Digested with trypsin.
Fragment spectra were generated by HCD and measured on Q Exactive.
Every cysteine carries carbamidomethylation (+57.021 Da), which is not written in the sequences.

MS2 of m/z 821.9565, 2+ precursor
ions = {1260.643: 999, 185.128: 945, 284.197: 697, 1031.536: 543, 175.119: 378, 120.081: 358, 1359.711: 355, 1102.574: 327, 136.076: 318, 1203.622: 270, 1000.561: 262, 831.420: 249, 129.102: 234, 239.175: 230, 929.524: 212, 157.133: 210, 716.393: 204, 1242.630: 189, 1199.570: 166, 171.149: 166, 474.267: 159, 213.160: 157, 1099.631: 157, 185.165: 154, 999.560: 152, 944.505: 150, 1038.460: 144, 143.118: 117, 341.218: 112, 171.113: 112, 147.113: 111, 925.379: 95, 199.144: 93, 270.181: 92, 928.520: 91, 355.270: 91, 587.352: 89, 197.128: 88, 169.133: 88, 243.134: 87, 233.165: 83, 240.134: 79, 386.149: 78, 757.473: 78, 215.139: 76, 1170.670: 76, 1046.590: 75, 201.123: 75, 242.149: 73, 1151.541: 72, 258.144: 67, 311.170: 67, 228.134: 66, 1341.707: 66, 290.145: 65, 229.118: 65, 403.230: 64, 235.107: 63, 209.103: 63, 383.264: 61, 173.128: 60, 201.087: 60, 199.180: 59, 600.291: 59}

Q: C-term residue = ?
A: Residue: arginine (R).

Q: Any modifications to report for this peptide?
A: The answer is no.

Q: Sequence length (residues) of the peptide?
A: Number of residues: 16.

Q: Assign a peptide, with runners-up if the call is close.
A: LAVVGTASLDEIALDR
Reliability: 99%

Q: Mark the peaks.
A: 175.119 = y1; 290.145 = y2; 403.230 = y3; 474.267 = y4; 587.352 = y5; 716.393 = y6; 831.420 = y7; 944.505 = y8; 1031.536 = y9; 1102.574 = y10; 1203.622 = y11; 1260.643 = y12; 1359.711 = y13; 185.128 = b2; 284.197 = b3; 383.264 = b4; 1242.630 = y12-H2O; 1341.707 = y13-H2O; 157.133 = a2; 355.270 = a4; 143.118 = int(AV-CO); 171.113 = int(AV); 171.149 = int(VV-CO); 173.128 = int(SL-CO); 199.144 = int(VV); 201.123 = int(SL); 215.139 = int(EI-CO); 229.118 = int(LD); 240.134 = int(VGT-H2O); 243.134 = int(EI); 258.144 = int(VGT); 270.181 = int(AVV)

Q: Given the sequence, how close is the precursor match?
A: Theoretical m/z 821.9542; mass error +2.9 ppm.

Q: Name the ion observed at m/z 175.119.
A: m/z 175.119 corresponds to y1, i.e. the last residue (R), charge 1+.

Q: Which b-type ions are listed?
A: b2, b3 and b4.